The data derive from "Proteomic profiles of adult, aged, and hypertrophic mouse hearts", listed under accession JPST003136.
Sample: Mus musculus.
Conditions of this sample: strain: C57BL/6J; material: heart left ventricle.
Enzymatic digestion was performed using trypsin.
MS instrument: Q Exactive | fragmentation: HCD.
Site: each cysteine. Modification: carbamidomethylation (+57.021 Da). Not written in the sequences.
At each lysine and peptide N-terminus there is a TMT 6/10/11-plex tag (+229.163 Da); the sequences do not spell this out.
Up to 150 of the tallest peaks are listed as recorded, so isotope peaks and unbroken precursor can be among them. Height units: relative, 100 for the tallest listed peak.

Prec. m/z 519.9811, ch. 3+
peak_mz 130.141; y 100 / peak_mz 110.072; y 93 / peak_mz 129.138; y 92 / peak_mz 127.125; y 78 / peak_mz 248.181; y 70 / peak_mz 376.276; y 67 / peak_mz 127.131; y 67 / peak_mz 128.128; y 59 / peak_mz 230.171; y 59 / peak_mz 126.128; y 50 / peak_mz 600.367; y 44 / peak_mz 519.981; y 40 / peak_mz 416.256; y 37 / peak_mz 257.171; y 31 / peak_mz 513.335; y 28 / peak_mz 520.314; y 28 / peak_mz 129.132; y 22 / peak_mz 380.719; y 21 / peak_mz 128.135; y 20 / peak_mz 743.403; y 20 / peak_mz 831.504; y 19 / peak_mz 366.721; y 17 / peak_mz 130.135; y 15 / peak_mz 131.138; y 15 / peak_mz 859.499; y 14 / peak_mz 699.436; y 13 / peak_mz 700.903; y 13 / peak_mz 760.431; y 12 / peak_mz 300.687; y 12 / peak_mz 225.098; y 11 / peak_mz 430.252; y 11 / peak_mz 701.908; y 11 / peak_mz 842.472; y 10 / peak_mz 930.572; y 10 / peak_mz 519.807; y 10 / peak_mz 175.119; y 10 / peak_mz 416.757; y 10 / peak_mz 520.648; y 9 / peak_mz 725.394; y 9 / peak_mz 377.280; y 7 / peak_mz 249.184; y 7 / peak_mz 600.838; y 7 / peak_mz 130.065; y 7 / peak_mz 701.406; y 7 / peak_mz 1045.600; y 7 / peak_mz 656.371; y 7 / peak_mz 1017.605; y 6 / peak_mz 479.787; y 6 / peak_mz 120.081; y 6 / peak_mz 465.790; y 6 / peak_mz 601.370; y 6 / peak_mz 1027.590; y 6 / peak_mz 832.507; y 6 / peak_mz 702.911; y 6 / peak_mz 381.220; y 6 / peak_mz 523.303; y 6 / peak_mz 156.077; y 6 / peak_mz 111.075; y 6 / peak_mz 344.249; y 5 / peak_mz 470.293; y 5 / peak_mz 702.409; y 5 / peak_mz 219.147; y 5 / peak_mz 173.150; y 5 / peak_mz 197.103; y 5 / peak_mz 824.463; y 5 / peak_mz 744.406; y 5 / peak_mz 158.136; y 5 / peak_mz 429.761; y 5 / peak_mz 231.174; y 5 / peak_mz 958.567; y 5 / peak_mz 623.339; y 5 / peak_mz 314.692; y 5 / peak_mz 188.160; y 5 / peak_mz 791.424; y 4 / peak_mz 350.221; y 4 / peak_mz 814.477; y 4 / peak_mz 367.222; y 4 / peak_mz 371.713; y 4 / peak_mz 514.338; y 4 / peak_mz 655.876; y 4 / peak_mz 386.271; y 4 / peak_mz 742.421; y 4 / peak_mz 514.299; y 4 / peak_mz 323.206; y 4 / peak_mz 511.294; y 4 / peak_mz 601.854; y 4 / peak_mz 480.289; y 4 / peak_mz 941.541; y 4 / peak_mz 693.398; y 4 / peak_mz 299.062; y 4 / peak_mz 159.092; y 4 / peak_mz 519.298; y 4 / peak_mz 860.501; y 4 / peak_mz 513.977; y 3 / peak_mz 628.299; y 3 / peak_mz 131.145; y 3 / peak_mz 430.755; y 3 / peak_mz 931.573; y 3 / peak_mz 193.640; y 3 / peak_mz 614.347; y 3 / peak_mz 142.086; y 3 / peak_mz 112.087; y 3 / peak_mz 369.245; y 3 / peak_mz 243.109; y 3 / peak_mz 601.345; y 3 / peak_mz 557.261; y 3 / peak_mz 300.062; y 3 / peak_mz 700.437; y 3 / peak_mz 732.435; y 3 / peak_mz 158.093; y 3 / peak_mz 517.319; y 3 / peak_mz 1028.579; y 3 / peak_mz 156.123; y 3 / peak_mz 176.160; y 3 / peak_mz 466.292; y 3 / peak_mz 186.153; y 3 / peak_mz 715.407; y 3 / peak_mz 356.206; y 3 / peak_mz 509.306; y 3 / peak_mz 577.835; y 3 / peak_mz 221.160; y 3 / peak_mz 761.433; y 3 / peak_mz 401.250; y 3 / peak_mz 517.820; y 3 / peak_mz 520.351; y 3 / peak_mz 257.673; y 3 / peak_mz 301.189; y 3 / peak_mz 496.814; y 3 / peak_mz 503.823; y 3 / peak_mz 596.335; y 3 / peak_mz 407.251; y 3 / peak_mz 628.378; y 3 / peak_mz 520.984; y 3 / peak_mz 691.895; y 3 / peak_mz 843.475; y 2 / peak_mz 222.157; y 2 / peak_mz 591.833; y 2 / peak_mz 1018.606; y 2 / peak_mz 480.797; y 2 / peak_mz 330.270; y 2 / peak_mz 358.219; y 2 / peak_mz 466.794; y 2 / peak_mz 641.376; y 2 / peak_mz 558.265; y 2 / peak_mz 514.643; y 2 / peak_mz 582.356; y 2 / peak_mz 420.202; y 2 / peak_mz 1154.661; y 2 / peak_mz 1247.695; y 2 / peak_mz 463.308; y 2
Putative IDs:
- RTWSVVSHK (firm, 99%)
Mods: only the fixed ones
Chemical formula: C65[13C]8H118N18[15N]2O17
Cleavages seen: 6 of 8
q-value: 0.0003
Protein match: Titin (Ttn, A2ASS6)
Protein positions: 29199-29207
Organism: Mus musculus
Measured neutral mass: 1556.921 Da
Order not fixed by the main ion series: T2-S4
Peak labels: y1 376.276, y2 513.335, y2 2+ 257.171, y3 600.367, y3 2+ 300.687, y4 699.436, y4 2+ 350.221, b1 386.271, b1 2+ 193.640, b4 760.431, b4 2+ 380.719, b5 859.499, b5 2+ 430.252, b6 958.567, b6 2+ 479.787, b7 1045.600, b7 2+ 523.303, b8 2+ 591.833, y3-H2O 582.356, y8-H2O 1154.661, y8-H2O 2+ 577.835, b2-NH3 470.293, b3-NH3 656.371, b4-H2O 742.421, b4-NH3 743.403, b4-H2O 2+ 371.713, b5-NH3 842.472, b6-NH3 941.541, b7-H2O 1027.590, b7-NH3 1028.579, a4 732.435, a5 831.504, a6 930.572, a7 1017.605, parent-H2O 3+ 513.977, parent 3+ 519.981, SH-CO internal 197.103, SH internal 225.098, Imm-H 110.072, Imm-R-NH3 112.087, Imm-W 159.092, tag ion 230.171, tag reporter 126.128, tag reporter 127.125, tag reporter 127.131, tag reporter 128.128, tag reporter 128.135, tag reporter 129.132, tag reporter 129.138, tag reporter 130.135, tag reporter 130.141, tag reporter 131.138, tag reporter 131.145, Imm-H M+1 111.075, tag ion M+1 231.174, y2 2+ M+1 257.673, y3 2+ M+1 301.189, y1 M+1 377.280, b4 2+ M+1 381.220, b5 2+ M+1 430.755, b6 2+ M+1 480.289, y2 M+1 514.338, parent 3+ M+1 520.314, parent 3+ M+2 520.648, parent 3+ M+3 520.984, y3 M+1 601.370, y4 M+1 700.437, b4-NH3 M+1 744.406, b4 M+1 761.433, a5 M+1 832.507, b5-NH3 M+1 843.475, b5 M+1 860.501, a6 M+1 931.573, a7 M+1 1018.606